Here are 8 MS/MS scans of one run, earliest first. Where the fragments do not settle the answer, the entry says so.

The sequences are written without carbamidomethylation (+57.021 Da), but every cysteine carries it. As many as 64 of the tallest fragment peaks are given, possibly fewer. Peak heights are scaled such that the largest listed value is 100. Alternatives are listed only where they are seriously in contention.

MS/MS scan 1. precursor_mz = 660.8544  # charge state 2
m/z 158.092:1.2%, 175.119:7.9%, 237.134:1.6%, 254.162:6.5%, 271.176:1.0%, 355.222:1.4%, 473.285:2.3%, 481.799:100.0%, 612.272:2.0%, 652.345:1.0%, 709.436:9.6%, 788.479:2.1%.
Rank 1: AGDDPRPPQVLR
Assignment confidence: 90%
Modified residues: none; Calculated mass: 1319.6946 Da; Matched intensity: 97%; Backbone bonds with an ion: 3 of 11; From protein: Phenylalanine--tRNA ligase alpha subunit (pheS, A1B4B8)
Assignments: y1-NH3 158.092, y1 175.119, int(PR) 254.162, y2-NH3 271.176, y6++ 355.222, y8-NH3++ 473.285, y8++ 481.799, b6 612.272, precursor-NH3++ 652.345, y6 709.436

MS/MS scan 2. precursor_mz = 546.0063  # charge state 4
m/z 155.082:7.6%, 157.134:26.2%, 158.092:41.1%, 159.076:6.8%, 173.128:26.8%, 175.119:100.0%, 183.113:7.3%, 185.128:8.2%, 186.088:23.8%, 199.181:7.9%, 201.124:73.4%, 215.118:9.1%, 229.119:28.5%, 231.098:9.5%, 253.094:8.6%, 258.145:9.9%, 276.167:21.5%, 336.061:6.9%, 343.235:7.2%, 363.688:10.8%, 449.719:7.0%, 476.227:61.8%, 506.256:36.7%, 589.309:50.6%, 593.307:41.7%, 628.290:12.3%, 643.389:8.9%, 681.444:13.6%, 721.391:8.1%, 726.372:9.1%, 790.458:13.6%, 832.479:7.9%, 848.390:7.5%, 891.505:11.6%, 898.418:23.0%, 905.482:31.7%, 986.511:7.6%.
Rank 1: VEGM(+15.99)KDHIEDLGDHIWDR
Assignment confidence: 90%
Modified residues: oxidation on M4; Calculated mass: 2179.9957 Da; Matched intensity: 59%; Backbone bonds with an ion: 8 of 17; From protein: YjbH domain-containing protein (Pden_4134, A1B9K4)
Assignments: y1-NH3 158.092, y1 175.119, a2 201.124, b2 229.119, int(DH) 253.094, a3 258.145, y5++ 363.688, y3 476.227, y8++ 506.256, y4 589.309, y10++ 628.290, y5 726.372, y7 898.418

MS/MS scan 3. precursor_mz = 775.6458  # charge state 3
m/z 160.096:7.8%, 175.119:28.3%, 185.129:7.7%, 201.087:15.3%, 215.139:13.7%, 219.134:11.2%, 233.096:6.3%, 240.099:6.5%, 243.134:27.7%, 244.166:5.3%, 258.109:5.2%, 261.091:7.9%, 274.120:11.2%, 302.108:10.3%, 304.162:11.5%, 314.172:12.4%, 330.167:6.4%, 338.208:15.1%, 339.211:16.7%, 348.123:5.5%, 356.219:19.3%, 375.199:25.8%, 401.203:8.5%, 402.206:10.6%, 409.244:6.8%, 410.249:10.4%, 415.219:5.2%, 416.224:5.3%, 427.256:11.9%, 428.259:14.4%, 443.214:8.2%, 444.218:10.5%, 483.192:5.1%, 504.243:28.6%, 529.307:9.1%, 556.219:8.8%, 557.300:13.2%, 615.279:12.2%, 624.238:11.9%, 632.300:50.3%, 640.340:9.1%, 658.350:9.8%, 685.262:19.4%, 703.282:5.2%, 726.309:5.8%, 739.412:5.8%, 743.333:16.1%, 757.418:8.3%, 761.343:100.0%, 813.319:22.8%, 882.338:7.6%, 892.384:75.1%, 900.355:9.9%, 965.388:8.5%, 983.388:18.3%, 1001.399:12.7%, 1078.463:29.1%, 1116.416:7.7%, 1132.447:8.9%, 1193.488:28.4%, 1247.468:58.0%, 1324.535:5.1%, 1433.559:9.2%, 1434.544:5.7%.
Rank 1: MGETHEGASTMDWMEQEAER
Assignment confidence: 99%
Modified residues: none; Calculated mass: 2323.9144 Da; Matched intensity: 65%; Backbone bonds with an ion: 14 of 19; From protein: Elongation factor G (fusA, A1B023)
Assignments: y1 175.119, int(EA) 201.087, int(TM) 233.096, int(EQ-H2O) 240.099, int(EQ) 258.109, int(ME) 261.091, y2 304.162, int(TMD) 348.123, y3 375.199, y4 504.243, b5 556.219, y5-NH3 615.279, b12++ 624.238, y5 632.300, b6 685.262, y6-H2O 743.333, y6 761.343, b8 813.319, b9-H2O 882.338, y7 892.384, b9 900.355, b10-H2O 983.388, b10 1001.399, y8 1078.463, b11 1132.447, y9 1193.488, b12 1247.468, y10 1324.535, b13 1433.559

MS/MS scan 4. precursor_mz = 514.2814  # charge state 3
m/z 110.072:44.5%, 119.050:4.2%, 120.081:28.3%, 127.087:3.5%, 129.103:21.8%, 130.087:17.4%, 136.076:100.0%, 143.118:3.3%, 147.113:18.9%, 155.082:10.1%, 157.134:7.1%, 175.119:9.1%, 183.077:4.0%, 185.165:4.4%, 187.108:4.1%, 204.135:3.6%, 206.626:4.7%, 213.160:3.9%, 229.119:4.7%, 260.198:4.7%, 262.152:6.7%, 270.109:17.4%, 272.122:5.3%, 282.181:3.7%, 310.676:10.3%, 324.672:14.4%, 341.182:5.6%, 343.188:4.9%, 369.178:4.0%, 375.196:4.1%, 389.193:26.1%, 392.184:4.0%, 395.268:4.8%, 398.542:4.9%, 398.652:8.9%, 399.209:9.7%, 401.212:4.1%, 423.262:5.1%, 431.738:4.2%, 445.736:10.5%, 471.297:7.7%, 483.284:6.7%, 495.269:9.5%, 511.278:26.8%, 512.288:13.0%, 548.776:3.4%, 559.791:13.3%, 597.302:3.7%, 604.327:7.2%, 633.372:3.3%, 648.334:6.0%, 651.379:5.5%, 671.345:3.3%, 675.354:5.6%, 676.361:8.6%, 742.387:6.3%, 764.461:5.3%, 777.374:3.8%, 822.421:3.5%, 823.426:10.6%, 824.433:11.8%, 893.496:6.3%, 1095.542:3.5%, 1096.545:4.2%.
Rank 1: RWPAHEIVEYLK
Assignment confidence: 99%
Modified residues: none; Calculated mass: 1539.8198 Da; Matched intensity: 58%; Backbone bonds with an ion: 9 of 11; From protein: DNA gyrase subunit A (gyrA, A1B8T7)
Assignments: Imm-H 110.072, y1-H2O 129.103, y1-NH3 130.087, Imm-Y 136.076, y1 147.113, int(IV-CO) 185.165, int(IV) 213.160, int(VE) 229.119, y2 260.198, b5++ 324.672, b2 343.188, b6++ 389.193, int(VEY) 392.184, y3 423.262, b7++ 445.736, a4 483.284, b8++ 495.269, b4 511.278, b9++ 559.791, b5 648.334, y5 651.379, y6 764.461, b6 777.374, y7 893.496

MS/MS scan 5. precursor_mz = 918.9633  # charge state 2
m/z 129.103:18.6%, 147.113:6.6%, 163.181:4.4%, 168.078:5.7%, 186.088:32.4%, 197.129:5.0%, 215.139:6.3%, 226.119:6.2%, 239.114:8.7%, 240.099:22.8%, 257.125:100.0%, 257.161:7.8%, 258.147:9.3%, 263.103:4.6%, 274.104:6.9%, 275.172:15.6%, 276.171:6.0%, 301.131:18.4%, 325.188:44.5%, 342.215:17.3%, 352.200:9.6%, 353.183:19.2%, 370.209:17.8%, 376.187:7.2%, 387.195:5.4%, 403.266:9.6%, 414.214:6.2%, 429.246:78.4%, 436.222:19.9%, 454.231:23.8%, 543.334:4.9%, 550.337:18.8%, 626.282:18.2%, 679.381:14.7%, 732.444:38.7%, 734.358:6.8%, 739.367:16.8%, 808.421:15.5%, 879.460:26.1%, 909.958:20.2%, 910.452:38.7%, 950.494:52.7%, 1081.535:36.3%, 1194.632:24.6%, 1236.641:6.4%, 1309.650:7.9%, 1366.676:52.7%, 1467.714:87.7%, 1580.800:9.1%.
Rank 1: QGAITGDLMAAEEFKQK
Assignment confidence: 99%
Modified residues: none; Calculated mass: 1835.9087 Da; Matched intensity: 76%; Backbone bonds with an ion: 15 of 16; From protein: ATP synthase subunit b (atpF, A1B617)
Assignments: y1-H2O 129.103, y1 147.113, b2-H2O 168.078, b2 186.088, int(IT-H2O) 197.129, int(IT) 215.139, b3-H2O 239.114, b3-NH3 240.099, b3 257.125, y2-H2O 257.161, y2-NH3 258.147, int(TGD) 274.104, y2 275.172, int(FK) 276.171, a4 342.215, b4-H2O 352.200, b4-NH3 353.183, b4 370.209, y3 403.266, b5-NH3 454.231, y4 550.337, b7-NH3 626.282, y5 679.381, y13++ 734.358, b8-NH3 739.367, y6 808.421, y7 879.460, precursor-H2O++ 909.958, precursor-NH3++ 910.452, y8 950.494, y9 1081.535, y10 1194.632, y11 1309.650, y12 1366.676, y13 1467.714, y14 1580.800

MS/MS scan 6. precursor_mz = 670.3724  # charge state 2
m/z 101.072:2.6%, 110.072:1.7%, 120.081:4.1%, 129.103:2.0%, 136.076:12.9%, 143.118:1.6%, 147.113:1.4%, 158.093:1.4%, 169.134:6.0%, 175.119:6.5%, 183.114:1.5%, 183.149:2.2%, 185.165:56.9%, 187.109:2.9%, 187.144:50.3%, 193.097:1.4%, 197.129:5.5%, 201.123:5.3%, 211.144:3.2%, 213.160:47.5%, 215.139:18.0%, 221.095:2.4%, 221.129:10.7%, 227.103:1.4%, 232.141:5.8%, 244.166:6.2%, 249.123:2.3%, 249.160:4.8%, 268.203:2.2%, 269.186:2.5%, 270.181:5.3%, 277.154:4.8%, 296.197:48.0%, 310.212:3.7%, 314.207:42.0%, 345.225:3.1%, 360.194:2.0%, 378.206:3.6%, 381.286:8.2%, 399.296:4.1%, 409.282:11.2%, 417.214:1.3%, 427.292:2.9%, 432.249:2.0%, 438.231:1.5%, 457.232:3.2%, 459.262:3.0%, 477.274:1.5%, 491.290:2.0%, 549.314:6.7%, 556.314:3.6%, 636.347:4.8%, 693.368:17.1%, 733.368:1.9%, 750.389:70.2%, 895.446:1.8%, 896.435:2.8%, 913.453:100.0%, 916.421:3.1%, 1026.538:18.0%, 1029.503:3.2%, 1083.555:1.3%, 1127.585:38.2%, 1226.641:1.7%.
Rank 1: LVTIYGGSGFLGR
Assignment confidence: 98%
Modified residues: none; Calculated mass: 1338.7296 Da; Matched intensity: 86%; Backbone bonds with an ion: 10 of 12; From protein: NAD-dependent epimerase/dehydratase (Pden_0492, A1AZB0)
Assignments: Imm-F 120.081, Imm-Y 136.076, y1-NH3 158.093, y1 175.119, int(VT-H2O) 183.114, a2 185.165, int(TI-CO) 187.144, int(TI-H2O) 197.129, int(VT) 201.123, b2 213.160, int(TI) 215.139, y2 232.141, int(IY-CO) 249.160, int(IY) 277.154, b3-H2O 296.197, b3 314.207, y3 345.225, a4 399.296, b4-H2O 409.282, b4 427.292, y9++ 457.232, int(VTIY) 477.274, y5 549.314, y6 636.347, y7 693.368, y8-NH3 733.368, y8 750.389, y9-H2O 895.446, y9-NH3 896.435, y9 913.453, y10 1026.538, y11 1127.585

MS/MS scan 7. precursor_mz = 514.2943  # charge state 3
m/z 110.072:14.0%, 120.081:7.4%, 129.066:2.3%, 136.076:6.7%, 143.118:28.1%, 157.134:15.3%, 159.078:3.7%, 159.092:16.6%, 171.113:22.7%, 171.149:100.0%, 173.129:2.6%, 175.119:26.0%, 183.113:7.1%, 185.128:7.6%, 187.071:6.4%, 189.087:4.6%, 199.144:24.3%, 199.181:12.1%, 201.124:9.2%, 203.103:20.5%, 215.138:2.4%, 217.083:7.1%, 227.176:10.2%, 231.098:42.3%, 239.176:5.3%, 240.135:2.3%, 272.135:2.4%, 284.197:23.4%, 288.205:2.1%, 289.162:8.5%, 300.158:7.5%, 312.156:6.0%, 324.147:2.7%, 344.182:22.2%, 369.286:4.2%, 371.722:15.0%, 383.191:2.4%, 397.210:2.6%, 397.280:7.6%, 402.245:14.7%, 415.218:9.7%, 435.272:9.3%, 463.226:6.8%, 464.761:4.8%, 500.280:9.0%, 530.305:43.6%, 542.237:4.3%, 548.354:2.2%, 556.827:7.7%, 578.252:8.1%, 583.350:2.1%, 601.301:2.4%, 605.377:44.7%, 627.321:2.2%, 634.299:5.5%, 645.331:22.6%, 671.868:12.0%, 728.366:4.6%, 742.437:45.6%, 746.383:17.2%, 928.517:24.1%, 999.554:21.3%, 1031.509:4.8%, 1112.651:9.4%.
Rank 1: VVTELAWHGLFIR
Assignment confidence: 99%
Modified residues: none; Calculated mass: 1539.8562 Da; Matched intensity: 68%; Backbone bonds with an ion: 10 of 12; From protein: Phosphoenolpyruvate carboxykinase (ATP) (pckA, A1B5Z2)
Assignments: Imm-H 110.072, Imm-F 120.081, int(GL-CO) 143.118, int(LA-CO) 157.134, Imm-W 159.092, int(GL) 171.113, a2 171.149, int(VT-CO) 173.129, y1 175.119, int(VT-H2O) 183.113, int(LA) 185.128, b2 199.144, int(VT) 201.124, int(TE-CO) 203.103, int(TE) 231.098, y2 288.205, int(WH) 324.147, int(TEL) 344.182, y6++ 371.722, int(TELA) 415.218, y3 435.272, y7++ 464.761, y8++ 500.280, y4 548.354, y9++ 556.827, y5 605.377, y11++ 671.868, y6 742.437, y7 928.517, y8 999.554

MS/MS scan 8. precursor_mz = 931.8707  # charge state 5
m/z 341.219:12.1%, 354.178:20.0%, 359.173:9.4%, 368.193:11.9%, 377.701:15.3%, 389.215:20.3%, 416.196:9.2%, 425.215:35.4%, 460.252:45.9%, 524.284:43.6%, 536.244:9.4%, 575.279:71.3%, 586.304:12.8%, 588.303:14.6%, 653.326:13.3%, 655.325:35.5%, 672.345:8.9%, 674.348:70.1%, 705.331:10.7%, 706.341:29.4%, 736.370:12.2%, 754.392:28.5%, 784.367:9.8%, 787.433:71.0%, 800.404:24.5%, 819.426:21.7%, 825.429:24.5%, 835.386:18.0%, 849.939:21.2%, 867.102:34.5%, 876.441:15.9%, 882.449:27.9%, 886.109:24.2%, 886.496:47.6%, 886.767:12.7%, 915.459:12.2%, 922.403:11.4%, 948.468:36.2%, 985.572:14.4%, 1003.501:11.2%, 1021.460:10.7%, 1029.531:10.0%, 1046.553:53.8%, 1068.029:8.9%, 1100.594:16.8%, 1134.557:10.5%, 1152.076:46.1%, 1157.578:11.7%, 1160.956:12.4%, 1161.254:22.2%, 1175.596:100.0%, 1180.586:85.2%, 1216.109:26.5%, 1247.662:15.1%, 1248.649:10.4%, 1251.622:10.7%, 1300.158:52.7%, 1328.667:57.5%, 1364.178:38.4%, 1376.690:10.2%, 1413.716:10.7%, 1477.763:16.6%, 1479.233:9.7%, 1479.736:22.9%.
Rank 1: LTDM(+15.99)DAIRPVAWEALSRRPDRWQQGISLCVEATQAPM(+15.99)AQR
Assignment confidence: 60%
Other candidates: IPANGAEMNTWMAKQVLDQGVYGVVFPHIATAEQARNAVAACR 5%; anything else 35%
Assignments (first sequence): b14-H2O++ 784.367, b15++ 849.939, y25++ 1479.233, y25++ M+1 1479.736

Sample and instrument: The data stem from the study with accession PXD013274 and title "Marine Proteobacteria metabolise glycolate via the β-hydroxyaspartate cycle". The analysed material came from Paracoccus denitrificans PD1222. The sample: strain: PD1222; material: cells; time: mid-exponential phase; extract: SDS lysate, tryptic peptides (SP3). Digestion enzyme: trypsin. MS/MS acquired on Q Exactive.